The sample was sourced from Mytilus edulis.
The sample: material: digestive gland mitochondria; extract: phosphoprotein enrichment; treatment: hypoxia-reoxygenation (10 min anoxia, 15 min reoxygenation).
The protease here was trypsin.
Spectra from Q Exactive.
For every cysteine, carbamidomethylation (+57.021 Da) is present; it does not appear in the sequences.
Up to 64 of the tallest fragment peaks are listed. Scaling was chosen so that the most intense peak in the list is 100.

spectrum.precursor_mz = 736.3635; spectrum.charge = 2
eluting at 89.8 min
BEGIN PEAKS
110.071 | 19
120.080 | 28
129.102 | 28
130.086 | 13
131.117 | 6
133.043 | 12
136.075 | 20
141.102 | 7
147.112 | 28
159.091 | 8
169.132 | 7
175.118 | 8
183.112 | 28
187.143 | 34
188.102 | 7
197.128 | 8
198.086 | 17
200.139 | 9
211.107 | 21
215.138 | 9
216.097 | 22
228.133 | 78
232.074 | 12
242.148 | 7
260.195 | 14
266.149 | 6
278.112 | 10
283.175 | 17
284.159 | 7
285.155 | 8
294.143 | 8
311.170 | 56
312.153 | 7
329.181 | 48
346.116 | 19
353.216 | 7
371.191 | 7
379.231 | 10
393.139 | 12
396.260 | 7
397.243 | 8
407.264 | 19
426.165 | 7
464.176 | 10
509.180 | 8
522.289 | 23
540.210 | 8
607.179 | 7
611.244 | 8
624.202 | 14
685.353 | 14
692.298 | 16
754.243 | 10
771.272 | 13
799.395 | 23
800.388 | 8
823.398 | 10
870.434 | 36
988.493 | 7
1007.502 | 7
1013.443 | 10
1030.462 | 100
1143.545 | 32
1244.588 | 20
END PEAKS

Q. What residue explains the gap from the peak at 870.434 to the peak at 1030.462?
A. The spacing comes out at 160.028. That corresponds to cysteine (C) with carbamidomethylation, residue mass 160.031.

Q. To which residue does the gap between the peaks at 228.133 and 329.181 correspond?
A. A residue mass of 101.048, that of threonine (T), matches the observed gap of 101.048.

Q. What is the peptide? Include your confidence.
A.
1. LNTICANYDFIK [99%]

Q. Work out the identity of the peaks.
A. 147.112 (y_1), 260.195 (y_2), 407.264 (y_3), 522.289 (y_4), 685.353 (y_5), 799.395 (y_6), 870.434 (y_7), 1030.462 (y_8), 1143.545 (y_9), 1244.588 (y_10), 228.133 (b_2), 329.181 (b_3), 129.102 (y_1-H2O), 130.086 (y_1-NH3), 1013.443 (y_8-NH3), 211.107 (b_2-NH3), 311.170 (b_3-H2O), 312.153 (b_3-NH3), 200.139 (a_2), 187.143 (TI-CO internal), 188.102 (NT-CO internal), 197.128 (TI-H2O internal), 198.086 (NT-H2O internal), 215.138 (TI internal), 216.097 (NT internal), 232.074 (CA internal), 278.112 (NY internal), 346.116 (CAN internal), 393.139 (NYD internal), 426.165 (YDF internal), 464.176 (ANYD internal), 509.180 (CANY internal), 540.210 (NYDF internal), 120.080 (Imm-F), 133.043 (Imm-C(cam)), 136.075 (Imm-Y)

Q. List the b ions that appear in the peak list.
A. b2 and b3.